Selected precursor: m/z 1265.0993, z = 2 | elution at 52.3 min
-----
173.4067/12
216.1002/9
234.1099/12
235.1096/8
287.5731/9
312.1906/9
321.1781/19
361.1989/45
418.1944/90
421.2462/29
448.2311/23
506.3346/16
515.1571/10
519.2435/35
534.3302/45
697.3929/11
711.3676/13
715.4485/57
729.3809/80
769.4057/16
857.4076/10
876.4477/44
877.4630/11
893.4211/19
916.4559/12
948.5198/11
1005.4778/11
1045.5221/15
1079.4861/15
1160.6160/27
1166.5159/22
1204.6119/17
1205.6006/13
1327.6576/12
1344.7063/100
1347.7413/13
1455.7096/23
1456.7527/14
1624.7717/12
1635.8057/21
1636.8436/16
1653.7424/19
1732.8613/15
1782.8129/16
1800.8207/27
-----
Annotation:
* 234.11 = y2 +TN
* 418.19 = y4 +PS
* 519.24 = y5 +T
* 729.38 = y7 +PL
* 876.45 = y8 +F
* 1732.86 = y17
* 216.10 = b3 +GGT
* 1079.49 = b12
* 1166.52 = b13 +S
* 1653.74 = b17
* 1800.82 = b18 +F
* 711.37 = y7-18
* 1782.81 = b18-18
* 312.19 = PLT internal
Proposed peptide: GGTAYFAEGPGASPNYIFPLTPSTN
Assignment confidence: fairly confident
Alternative assignments: n/a
PTMs: none
Formula: C116H165N27O37
Calculated monoisotopic mass: 2528.1860 Da
Matched intensity: 38%
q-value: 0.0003
Protein: Periplasmic oligopeptide-binding protein (oppA, A0A0D8FXN5)
Residues: 56-80
Observed mass: 2528.184 Da

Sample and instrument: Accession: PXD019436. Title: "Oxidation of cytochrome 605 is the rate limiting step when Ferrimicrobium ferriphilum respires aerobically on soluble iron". Species: Ferrimicrobium acidiphilum DSM 19497. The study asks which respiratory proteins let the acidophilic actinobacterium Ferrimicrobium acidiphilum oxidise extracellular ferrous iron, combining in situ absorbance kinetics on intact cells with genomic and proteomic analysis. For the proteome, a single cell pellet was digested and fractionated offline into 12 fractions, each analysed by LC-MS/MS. Sample conditions: strain: DSM 19497; material: cells. Proteins were digested with trypsin. Mass spectrometer Orbitrap Fusion, fragmentation HCD.